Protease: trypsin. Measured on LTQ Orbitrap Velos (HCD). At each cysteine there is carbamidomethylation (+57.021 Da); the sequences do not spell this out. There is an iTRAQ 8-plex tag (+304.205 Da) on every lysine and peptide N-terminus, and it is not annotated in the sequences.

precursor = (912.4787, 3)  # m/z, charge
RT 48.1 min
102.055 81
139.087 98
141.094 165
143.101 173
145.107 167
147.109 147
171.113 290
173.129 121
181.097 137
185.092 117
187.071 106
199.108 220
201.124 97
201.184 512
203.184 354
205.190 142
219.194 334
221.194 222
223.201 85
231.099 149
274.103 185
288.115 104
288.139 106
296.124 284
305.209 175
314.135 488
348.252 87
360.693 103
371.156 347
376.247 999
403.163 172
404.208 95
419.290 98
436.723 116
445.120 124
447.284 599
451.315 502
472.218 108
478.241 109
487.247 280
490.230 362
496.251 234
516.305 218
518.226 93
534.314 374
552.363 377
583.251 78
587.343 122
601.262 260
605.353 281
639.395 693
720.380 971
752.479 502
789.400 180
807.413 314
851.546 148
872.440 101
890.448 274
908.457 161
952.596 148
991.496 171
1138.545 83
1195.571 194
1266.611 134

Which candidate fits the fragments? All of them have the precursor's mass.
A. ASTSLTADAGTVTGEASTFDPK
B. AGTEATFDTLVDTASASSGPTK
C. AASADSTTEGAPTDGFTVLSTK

Answer: C (AASADSTTEGAPTDGFTVLSTK). For the b and y ions, the match counts are 3 for A, 4 for B and 16 for C.

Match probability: 0.99
Annotated peaks: 102.06 is E immonium, 171.11 is internal-PT-CO, 173.13 is internal-TV-CO, 181.10 is internal-PT-H2O, 187.07 is internal-AD, 199.11 is internal-PT, 201.12 is internal-TV, 231.10 is internal-TE, 274.10 is internal-SAD, 288.12 is internal-TEG, 296.12 is internal-PTD-H2O, 305.21 is tag ion, 314.14 is internal-PTD, 348.25 is a(1), 371.16 is internal-PTDG, 376.25 is b(1), 419.29 is a(2), 447.28 is b(2), 451.32 is y(1), 516.31 is b(3)-H2O, 518.23 is internal-PTDGF, 534.31 is b(3), 552.36 is y(2), 587.34 is b(4)-H2O, 605.35 is b(4), 639.40 is y(3), 720.38 is b(5), 752.48 is y(4), 789.40 is b(6)-H2O, 807.41 is b(6), 851.55 is y(5), 890.45 is b(7)-H2O, 908.46 is b(7), 952.60 is y(6), 991.50 is b(8)-H2O, 1138.55 is b(9), 1195.57 is b(10), 1266.61 is b(11)